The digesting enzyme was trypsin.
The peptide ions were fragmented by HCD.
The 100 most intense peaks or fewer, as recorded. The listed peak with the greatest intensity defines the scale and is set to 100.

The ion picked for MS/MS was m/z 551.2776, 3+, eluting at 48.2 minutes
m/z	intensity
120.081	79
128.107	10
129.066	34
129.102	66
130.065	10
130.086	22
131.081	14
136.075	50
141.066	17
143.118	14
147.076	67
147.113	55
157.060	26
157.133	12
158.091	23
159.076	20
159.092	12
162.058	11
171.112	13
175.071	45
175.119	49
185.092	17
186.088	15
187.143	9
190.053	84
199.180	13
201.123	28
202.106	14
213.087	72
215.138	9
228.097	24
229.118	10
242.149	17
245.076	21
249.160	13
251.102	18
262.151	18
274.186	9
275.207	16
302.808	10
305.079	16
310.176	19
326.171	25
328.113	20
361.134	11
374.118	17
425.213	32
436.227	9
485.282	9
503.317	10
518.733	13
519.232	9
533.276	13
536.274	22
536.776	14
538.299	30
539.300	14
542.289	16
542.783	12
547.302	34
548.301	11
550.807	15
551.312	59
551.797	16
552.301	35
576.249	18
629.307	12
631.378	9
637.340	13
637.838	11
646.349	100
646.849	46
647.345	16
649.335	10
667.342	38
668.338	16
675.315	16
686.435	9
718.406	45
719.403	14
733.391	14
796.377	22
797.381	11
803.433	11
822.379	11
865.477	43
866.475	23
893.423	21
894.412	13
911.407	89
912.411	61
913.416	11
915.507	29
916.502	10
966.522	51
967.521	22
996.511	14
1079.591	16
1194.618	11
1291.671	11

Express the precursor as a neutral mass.
Using (m/z − 1.00728) × 3, the mass is 1650.811 Da.

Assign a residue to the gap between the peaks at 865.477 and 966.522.
The distance between the peaks is 101.045, which fits the residue mass of threonine (T), 101.048.

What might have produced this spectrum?
SSADPDLTFSQDLKK (0.99)

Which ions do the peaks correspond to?
120.081 → Imm-F
129.102 → y1-H2O
130.086 → y1-NH3
147.076 → a2
147.113 → y1
157.060 → b2-H2O
175.071 → b2
228.097 → b3-H2O
275.207 → y2
326.171 → int. PDL
328.113 → int. DPD
361.134 → b4
503.317 → y4
631.378 → y5
637.340 → y11-H2O++
637.838 → y11-H2O++ iso1
646.349 → y11++
646.849 → y11++ iso1
647.345 → y11++ iso2
718.406 → y6
719.403 → y6 iso1
865.477 → y7
866.475 → y7 iso1
966.522 → y8
967.521 → y8 iso1
1194.618 → y10
1291.671 → y11

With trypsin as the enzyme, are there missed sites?
1 found, after K14.

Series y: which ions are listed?
y1, y2, y4, y5, y6, y7, y8, y10 and y11.

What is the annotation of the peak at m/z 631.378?
It is y5 at m/z 631.378: the last 5 residues (QDLKK), charge 1+.